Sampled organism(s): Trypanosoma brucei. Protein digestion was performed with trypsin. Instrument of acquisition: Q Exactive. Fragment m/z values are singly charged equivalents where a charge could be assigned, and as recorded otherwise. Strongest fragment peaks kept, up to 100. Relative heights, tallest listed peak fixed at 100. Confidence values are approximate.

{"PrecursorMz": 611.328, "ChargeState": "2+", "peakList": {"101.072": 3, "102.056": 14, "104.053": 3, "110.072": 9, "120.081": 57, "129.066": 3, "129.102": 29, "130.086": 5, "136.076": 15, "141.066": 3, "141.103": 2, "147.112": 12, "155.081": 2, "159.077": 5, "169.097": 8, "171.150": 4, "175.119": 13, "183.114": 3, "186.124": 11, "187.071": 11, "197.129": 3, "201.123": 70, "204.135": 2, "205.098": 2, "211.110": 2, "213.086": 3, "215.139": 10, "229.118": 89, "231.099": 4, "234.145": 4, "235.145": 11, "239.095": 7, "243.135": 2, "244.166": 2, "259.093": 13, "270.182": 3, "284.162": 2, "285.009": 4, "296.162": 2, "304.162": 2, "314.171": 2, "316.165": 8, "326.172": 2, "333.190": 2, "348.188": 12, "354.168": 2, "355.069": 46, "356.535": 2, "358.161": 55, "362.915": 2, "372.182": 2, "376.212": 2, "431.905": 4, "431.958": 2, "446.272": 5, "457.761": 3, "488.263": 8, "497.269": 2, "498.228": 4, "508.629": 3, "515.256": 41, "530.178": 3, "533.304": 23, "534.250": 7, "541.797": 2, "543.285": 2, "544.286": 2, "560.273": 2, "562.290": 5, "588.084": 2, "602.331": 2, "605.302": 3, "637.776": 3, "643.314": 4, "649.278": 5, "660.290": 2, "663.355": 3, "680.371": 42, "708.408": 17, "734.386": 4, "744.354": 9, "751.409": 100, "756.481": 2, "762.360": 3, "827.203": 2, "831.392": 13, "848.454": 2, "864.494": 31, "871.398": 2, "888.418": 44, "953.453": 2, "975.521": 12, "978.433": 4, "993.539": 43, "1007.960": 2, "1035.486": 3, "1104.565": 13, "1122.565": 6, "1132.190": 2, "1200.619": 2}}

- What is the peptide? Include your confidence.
  VEEIAFK[+57.0215]NSK
Confidence: 90%

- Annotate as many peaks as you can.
    751.41 y6+
  229.12 b2+
  201.12 a2+
  120.08 imm. F
  358.16 b3+
  993.54 y8+
  680.37 y5+
  864.49 y7+
  129.10 y1-H2O+
  533.30 y4+
  102.06 imm. E
  259.09 internal EE
  1104.57 y9-H2O+
  147.11 y1+
  348.19 y3+
  975.52 y8-H2O+
  215.14 internal EI-CO
  488.26 y8-H2O++
  130.09 y1-NH3+
  734.39 y6-NH3+
  231.10 internal EE-CO
  234.15 y2+
  376.21 y6++
  497.27 y8++
  314.17 internal EIA
  333.19 internal FK[+57.0215]
  243.14 internal EI
  296.16 internal EIA-H2O
  211.11 b2-H2O+

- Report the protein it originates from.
  Acetyl-CoA carboxylase, putative (Tb08.10K10.720, Q57YR7), residues 433 to 442.

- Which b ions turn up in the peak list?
  b2 and b3.

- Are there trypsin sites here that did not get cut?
  There are none.

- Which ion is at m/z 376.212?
  mz=376.212; ion=y6++; description=the last 6 residues (AFKNSK), charge 2+